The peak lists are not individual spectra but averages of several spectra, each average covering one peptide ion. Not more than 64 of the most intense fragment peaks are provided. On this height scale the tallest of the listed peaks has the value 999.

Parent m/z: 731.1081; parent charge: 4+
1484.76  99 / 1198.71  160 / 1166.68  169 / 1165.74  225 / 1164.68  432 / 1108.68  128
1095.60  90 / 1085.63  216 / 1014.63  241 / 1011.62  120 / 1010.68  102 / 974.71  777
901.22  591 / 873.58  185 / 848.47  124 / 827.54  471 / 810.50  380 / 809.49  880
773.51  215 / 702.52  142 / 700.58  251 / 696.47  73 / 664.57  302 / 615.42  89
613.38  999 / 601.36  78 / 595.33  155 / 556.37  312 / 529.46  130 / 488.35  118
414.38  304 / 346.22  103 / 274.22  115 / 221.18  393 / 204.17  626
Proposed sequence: HAFEAGITFFDTADAYGPHTNEVLLGK
How sure: 0.90
Also possible: none
Formula: C134H193N33O41
Calculated mass: 2920.4032 Da
Backbone bonds with an ion: 11 of 26
Order not shown by the fragments: H1-A5, I7-T8, D11-A15, G17-P18, T20-E22, V23-L25, G26-K27
Annotated peaks: [(204.17, "y2"), (414.38, "b8++"), (529.46, "y5"), (556.37, "b5"), (595.33, "b6-H2O"), (601.36, "y17+++"), (613.38, "b6"), (664.57, "y12++"), (809.49, "b8-H2O"), (810.50, "b8-H2O iso1"), (827.54, "b8"), (873.58, "y8"), (901.22, "y17++"), (974.71, "y18++"), (1010.68, "y9"), (1164.68, "y11"), (1165.74, "y11 iso1")]

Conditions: The sample material stems from Zea mays. Fragmented using HCD. Fragment tolerance: 0.5 m/z.